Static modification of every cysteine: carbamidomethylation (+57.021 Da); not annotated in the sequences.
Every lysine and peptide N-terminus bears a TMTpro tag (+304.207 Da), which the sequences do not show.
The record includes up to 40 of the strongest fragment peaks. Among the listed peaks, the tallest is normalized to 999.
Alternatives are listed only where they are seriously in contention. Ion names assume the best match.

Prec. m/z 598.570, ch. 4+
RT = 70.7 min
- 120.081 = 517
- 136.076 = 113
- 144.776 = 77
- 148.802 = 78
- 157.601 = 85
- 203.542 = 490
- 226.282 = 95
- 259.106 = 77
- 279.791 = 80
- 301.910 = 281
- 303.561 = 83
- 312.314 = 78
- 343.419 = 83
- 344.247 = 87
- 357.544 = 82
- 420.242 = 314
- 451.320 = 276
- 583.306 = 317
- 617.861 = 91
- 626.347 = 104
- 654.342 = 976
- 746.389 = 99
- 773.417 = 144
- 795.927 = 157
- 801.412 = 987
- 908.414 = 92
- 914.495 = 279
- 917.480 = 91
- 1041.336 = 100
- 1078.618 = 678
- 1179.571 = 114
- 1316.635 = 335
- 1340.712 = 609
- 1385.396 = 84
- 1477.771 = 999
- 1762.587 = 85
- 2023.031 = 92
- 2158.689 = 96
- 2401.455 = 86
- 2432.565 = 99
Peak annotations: 120.081 imm(F) | 136.076 imm(Y) | 420.242 b1 | 451.320 y1 | 583.306 b2 | 626.347 a3 | 654.342 b3 | 773.417 a4 | 795.927 y11 2+ | 801.412 b4 | 914.495 b5 | 1078.618 y7 | 1340.712 y9 | 1477.771 y10
Putative peptide: DYAFIHFDERDGAVK, near certain
PTMs: only the fixed ones
Elemental formula: C97[13C]14H165N23[15N]4O31
Bond coverage: 8 of 14
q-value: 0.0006
Residues whose order the peaks leave open: F7-D8, E9-V14

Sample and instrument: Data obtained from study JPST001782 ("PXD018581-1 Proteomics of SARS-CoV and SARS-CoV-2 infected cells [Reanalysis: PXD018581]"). Conditions of this sample: organism: Homo sapiens; strain: H1299; material: cells. The enzyme used for digestion was trypsin. The peptides were measured on Q Exactive HF-X.